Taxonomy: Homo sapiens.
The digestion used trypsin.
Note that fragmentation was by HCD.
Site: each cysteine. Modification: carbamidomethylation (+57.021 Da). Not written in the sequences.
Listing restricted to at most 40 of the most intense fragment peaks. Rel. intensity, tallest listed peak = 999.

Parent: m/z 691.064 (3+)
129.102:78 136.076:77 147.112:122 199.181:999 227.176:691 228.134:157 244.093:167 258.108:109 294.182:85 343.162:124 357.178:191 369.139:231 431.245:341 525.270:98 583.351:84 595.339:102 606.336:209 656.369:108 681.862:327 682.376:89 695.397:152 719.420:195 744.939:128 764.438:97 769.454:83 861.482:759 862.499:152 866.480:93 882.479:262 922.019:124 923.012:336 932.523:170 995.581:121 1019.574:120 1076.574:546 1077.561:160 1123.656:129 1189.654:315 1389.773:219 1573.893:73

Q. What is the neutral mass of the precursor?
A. 2070.170 Da, calculated as (m/z − 1.00728) × 3.

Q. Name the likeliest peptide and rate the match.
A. LILNEVSLLGSAPGGKVEFK (0.99)

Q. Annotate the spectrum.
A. 147.112 (y1), 294.182 (y2), 764.438 (y7), 861.482 (y8), 431.245 (y8(2+)), 932.523 (y9), 1076.574 (y11), 1189.654 (y12), 595.339 (y12(2+)), 1389.773 (y14), 695.397 (y14(2+)), 744.939 (y15(2+)), 866.480 (y17(2+)), 923.012 (y18(2+)), 227.176 (b2), 583.351 (b5), 769.454 (b7), 129.102 (y1-H2O), 199.181 (a2), 228.134 (internal LN), 244.093 (internal NE), 343.162 (internal NEV), 357.178 (internal LNE)

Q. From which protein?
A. Aldehyde oxidase (AOX1, Q06278), residues 496 to 515.

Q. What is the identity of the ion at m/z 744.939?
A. The signal at m/z 744.939 is annotated y15(2+): the last 15 residues (VSLLGSAPGGKVEFK), charge 2+.

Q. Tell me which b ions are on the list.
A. b2, b5 and b7.

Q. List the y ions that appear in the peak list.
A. y1, y2, y7, y8, y9, y11, y12, y14, y15, y17 and y18.